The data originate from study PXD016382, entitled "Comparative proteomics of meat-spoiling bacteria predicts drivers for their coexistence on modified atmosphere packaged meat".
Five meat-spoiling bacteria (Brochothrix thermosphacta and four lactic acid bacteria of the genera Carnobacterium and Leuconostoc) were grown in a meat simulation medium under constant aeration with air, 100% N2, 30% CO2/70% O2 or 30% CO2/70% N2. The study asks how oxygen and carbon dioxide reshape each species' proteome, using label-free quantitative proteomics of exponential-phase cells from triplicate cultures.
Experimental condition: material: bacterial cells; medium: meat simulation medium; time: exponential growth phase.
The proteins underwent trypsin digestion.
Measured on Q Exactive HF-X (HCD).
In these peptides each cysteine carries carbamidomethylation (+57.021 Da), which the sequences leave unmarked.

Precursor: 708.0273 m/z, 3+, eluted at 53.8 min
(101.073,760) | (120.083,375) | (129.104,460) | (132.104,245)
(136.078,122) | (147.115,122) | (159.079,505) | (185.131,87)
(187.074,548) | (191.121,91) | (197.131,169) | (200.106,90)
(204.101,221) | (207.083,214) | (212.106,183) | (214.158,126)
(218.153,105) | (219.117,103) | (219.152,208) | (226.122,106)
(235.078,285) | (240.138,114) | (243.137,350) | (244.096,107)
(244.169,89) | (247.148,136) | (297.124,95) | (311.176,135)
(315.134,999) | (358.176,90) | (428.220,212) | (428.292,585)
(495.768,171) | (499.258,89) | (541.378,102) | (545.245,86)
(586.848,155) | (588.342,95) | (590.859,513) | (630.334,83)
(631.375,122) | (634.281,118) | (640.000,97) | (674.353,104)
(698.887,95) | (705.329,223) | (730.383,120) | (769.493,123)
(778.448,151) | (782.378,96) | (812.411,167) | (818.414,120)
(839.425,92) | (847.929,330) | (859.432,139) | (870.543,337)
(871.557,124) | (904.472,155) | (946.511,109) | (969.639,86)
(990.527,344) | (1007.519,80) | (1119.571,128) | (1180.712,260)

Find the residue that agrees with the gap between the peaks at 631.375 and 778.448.
Subtraction gives 147.073, which matches the residue mass of phenylalanine (F) (147.068).

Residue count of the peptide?
Number of residues: 18.

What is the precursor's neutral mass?
2121.060 Da, the result of (m/z minus 1.00728) times 3.

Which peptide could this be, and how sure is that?
- DAQIAFEKNDPDFKLEEI (confidence 99%)

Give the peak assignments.
101.073 [imm Q]; 120.083 [imm F]; 132.104 [y1]; 159.079 [a2]; 187.074 [b2]; 243.137 [y2-H2O]; 297.124 [b3-H2O]; 315.134 [b3]; 358.176 [internal-KND]; 428.220 [b4]; 495.768 [y8++]; 499.258 [b5]; 631.375 [y5]; 674.353 [y11++]; 730.383 [internal-PDFKLE]; 778.448 [y6]; 812.411 [y13++]; 847.929 [y14++]; 904.472 [y15++]; 990.527 [y8]
Likely also present: M[+15.9949]SPNVTDIIPIAK/2 at m/z 707.90, with 147.115 [y1]; 218.153 [y2]; 235.078 [b2]; 428.292 [y4]; 541.378 [y5]; 545.245 [b5]; 769.493 [y7]; 870.543 [y8]; 1180.712 [y11]